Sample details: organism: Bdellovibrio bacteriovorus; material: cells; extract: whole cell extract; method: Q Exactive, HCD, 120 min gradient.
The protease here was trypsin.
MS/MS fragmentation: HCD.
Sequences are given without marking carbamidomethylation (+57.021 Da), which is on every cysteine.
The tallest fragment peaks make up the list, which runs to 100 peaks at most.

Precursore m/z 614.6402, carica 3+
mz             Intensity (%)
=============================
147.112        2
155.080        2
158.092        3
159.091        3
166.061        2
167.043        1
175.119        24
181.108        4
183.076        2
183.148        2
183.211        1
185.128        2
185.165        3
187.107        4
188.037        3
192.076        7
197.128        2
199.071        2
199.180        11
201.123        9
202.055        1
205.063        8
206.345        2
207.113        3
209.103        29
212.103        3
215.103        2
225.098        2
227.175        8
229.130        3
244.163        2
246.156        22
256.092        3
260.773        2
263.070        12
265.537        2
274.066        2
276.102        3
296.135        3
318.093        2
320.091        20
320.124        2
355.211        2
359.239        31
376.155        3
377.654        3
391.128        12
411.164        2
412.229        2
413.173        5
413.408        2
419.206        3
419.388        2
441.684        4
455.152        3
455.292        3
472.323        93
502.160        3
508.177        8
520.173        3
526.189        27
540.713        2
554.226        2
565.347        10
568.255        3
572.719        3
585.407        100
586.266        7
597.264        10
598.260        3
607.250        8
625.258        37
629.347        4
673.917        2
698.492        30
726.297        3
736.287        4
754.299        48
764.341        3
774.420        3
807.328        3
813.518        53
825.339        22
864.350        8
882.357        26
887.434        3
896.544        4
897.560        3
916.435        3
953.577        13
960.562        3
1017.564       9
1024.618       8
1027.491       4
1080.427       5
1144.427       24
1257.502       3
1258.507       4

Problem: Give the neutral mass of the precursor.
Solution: A neutral mass of 1840.899 Da follows from (m/z − 1.00728) × 3.

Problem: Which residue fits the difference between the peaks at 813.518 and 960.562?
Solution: That is a gap of 147.044, so it matches methionine (M) with oxidation (residue mass 147.035).

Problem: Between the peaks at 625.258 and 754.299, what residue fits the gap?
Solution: The difference is 129.041, which corresponds to glutamate (E), residue mass 129.043.

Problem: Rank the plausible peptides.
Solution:
- AHSDDVEAGM[Oxidation]DLILIAR | 99%

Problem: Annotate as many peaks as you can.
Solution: 158.092 is y1-NH3, 175.119 is y1, 181.108 is a2, 185.128 is int(IA), 187.107 is int(DV-CO), 199.180 is int(LI-CO), 205.063 is int(GM[Oxidation]), 209.103 is b2, 215.103 is int(DV), 225.098 is int(HS), 227.175 is int(LI), 229.130 is y2-NH3, 246.156 is y2, 263.070 is int(M[Oxidation]D), 276.102 is int(AGM[Oxidation]), 296.135 is b3, 318.093 is int(SDD), 320.091 is int(GM[Oxidation]D), 359.239 is y3, 376.155 is int(M[Oxidation]DL), 377.654 is b7 2+, 391.128 is int(AGM[Oxidation]D), 411.164 is b4, 413.173 is b8 2+, 441.684 is b9 2+, 455.152 is int(HSDD), 455.292 is y4-NH3, 472.323 is y4, 508.177 is b5-H2O, 526.189 is b5, 572.719 is b11 2+, 585.407 is y5, 597.264 is a6, 607.250 is b6-H2O, 625.258 is b6, 698.492 is y6, 736.287 is b7-H2O, 754.299 is b7, 807.328 is b8-H2O, 813.518 is y7, 825.339 is b8, 864.350 is b9-H2O, 882.357 is b9, 953.577 is y9-CH4SO, 960.562 is y8, 1024.618 is y10-CH4SO, 1080.427 is b11-CH4SO, 1144.427 is b11, 1257.502 is b12, 1258.507 is b12 isotope

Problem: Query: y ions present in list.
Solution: y1, y2, y3, y4, y5, y6, y7 and y8.

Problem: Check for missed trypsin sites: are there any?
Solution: Zero.